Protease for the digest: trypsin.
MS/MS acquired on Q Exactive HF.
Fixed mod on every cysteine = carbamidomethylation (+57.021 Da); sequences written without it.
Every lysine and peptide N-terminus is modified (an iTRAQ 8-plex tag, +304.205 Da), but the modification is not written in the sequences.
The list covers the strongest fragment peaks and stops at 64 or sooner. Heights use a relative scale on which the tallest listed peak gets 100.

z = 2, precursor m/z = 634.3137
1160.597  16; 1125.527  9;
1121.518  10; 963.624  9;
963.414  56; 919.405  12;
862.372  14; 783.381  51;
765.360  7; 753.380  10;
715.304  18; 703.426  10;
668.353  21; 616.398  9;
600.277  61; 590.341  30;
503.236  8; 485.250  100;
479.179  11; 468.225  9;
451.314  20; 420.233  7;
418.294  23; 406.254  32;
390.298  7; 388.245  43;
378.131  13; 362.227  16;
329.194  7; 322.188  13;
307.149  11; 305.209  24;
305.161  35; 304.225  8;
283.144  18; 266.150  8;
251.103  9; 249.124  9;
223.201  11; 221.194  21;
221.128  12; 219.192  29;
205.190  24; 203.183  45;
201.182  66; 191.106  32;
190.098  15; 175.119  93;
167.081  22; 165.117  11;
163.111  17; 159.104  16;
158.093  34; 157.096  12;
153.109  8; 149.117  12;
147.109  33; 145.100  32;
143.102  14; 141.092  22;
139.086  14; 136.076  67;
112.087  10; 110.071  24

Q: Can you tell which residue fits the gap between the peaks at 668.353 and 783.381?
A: Between the peaks lies a gap of 115.028, matching aspartate (D), for which the residue mass is 115.027.

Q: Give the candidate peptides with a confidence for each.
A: TFDDYFR
Match probability: 0.99

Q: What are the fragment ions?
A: 112.087 imm(R-NH3); 136.076 imm(Y); 158.093 y1-NH3; 175.119 y1; 305.161 y2-NH3; 322.188 y2; 378.131 int. FDD; 468.225 y3-NH3; 485.250 y3; 600.277 y4; 668.353 b3; 715.304 y5; 783.381 b4; 862.372 y6

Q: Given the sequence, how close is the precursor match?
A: By calculation the m/z is 634.3167, which means an error of -4.7 ppm.

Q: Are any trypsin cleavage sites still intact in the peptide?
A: There are none.